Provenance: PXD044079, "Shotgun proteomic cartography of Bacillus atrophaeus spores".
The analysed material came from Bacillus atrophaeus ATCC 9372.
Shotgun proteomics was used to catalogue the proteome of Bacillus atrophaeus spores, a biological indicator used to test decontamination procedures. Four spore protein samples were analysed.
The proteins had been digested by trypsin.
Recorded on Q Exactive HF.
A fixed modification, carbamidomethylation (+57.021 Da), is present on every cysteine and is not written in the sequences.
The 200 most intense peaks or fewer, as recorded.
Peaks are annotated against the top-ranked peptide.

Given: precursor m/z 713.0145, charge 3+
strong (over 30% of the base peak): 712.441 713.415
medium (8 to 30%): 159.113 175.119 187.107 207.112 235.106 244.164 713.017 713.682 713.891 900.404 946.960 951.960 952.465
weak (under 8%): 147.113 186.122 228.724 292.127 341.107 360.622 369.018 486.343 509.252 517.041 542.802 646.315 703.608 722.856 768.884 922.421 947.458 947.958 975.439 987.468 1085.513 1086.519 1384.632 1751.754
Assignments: 147.113 [y1 +K], 900.404 [y8], 1085.513 [y10 +GK], 951.960 [y18(2+)], 987.468 [y19(2+) +A], 235.106 [b2 +YA], 292.127 [b3 +G], 646.315 [b13-17(2+)], 207.112 [a2], 952.465 [y18(2+) isotope], 1086.519 [y10 isotope]
Peptide matches:
#1 YAGAFDKAEVGKATAESMYK (confidence 90%)
PTMs: none
Elemental formula: C95H145N23O31S
Protein's organism: Bacillus atrophaeus
Precursor neutral mass: 2136.022 Da
Order not fixed by the main ion series: A4-V10, G11-K12, A13-Y19